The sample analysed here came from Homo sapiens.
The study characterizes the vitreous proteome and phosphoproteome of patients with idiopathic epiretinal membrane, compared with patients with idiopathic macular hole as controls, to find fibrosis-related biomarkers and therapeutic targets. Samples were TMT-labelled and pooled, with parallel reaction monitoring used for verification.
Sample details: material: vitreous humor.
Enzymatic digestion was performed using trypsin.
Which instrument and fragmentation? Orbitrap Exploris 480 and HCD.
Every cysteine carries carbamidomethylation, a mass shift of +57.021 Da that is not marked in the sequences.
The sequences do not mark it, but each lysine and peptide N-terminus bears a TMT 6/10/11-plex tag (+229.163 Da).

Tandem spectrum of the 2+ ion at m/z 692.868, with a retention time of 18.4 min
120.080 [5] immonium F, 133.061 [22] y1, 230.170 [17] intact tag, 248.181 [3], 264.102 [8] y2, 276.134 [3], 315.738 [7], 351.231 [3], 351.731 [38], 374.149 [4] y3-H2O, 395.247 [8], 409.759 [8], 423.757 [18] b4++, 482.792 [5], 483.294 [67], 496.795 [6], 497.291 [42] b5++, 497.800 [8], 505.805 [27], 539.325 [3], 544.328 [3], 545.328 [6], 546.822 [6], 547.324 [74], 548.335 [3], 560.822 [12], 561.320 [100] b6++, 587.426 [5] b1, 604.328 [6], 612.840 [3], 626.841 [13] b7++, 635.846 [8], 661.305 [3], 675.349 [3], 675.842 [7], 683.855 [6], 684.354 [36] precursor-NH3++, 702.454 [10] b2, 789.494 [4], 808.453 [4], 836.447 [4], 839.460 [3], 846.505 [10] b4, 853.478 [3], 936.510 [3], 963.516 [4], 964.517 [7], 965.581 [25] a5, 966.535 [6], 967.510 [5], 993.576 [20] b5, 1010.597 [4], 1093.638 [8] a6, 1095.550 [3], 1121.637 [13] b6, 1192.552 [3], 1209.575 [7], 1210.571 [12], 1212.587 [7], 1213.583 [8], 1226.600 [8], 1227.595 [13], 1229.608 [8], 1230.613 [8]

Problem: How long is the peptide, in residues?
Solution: A total of 8 residues.

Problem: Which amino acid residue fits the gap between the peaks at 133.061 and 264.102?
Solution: The spacing of 131.041 matches methionine (M), whose residue mass is 131.040.

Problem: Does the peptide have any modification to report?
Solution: Negative.

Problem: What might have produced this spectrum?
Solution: {"KDSGFQMN": 0.99}

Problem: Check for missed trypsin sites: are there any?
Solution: The number of missed sites is 1: after K1.

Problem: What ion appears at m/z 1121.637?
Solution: That peak, m/z 1121.637, is b6: the first 6 residues (KDSGFQ), charge 1+.